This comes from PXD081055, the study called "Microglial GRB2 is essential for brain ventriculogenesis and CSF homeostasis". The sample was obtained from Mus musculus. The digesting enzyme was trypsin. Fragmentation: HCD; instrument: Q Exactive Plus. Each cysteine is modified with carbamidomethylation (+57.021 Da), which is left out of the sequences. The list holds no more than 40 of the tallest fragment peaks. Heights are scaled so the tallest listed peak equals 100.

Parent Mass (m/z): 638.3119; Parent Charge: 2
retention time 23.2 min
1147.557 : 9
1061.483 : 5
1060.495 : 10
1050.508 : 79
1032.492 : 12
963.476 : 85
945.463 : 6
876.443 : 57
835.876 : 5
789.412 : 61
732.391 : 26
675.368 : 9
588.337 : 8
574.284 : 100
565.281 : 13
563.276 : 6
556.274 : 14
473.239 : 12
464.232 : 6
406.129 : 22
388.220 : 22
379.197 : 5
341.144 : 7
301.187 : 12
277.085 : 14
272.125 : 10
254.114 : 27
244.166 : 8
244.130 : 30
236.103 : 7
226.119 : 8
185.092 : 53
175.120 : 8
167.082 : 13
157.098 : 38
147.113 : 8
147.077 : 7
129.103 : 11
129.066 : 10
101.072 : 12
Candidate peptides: {"GAPSSSGGSSISGPK": "99%"}
Mods: none
Formula: C51H86N16O22
Calculated mass: 1274.6103 Da
Mass error: -0.8 ppm
Explained intensity: 83%
Backbone bonds with an ion: 12 of 14
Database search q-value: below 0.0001
Species: Mus musculus
Neutral mass: 1274.609 Da
Residues whose order the peaks leave open: G1-A2, S10-I11
Peak labels: 574.284 is y13(2+), 963.476 is y11, 1050.508 is y12, 789.412 is y9, 876.443 is y10, 185.092 is int(PS), 157.098 is int(PS-28), 254.114 is int(PSS-18), 732.391 is y8, 388.220 is y4, 565.281 is y13-18(2+), 167.082 is int(PS-18), 473.239 is y11-18(2+), 301.187 is y3, 101.072 is a2, 1032.492 is y12-18, 129.103 is y1-18, 272.125 is int(PSS), 129.066 is b2, 1147.557 is y13, 675.368 is y7, 147.113 is y1, 226.119 is b3, 244.166 is y2, 588.337 is y6, 945.463 is y11-18